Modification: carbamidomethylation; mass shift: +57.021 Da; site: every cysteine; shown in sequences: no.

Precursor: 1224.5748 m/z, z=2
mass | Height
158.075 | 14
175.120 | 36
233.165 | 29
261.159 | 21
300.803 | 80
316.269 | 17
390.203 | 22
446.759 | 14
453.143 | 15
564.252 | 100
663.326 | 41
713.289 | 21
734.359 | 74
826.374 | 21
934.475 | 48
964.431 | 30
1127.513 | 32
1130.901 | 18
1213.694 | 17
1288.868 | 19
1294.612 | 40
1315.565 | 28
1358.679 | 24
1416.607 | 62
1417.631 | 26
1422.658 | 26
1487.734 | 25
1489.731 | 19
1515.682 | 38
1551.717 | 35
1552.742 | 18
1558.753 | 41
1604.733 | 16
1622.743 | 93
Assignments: y5 564.252, y15 1622.743, y7 734.359, y9 934.475, y15-CH4SO 1558.753, y6 663.326, y12 1294.612, y1 175.120, y14 1551.717, a2 233.165, y13 1422.658, y13-CH4SO 1358.679, b3 390.203, b6 826.374, b5 713.289, b2 261.159, y15-H2O 1604.733, internal-ECY 453.143
Interpretation: FIECYIAEQNM[Oxidation]VSIAVGCATR, 0.99
Modified residues: oxidation on M11
Molecular formula: C104H166N28O34S3
Calculated monoisotopic mass: 2447.1283 Da
Precursor error: +2.7 ppm
Intensity explained: 61%
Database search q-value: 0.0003
From protein: Transketolase (Tkt, P50137)
Location: 359-379
Neutral mass: 2447.135 Da

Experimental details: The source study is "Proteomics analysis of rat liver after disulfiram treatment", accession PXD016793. Sample from Rattus norvegicus. Recorded for this sample: strain: Sprague-Dawley; material: liver; treatment: disulfiram; dose: 100 mg/kg body weight; medium: standard diet; time: 12 weeks. Protease: trypsin. Data were collected with HCD fragmentation on Q Exactive.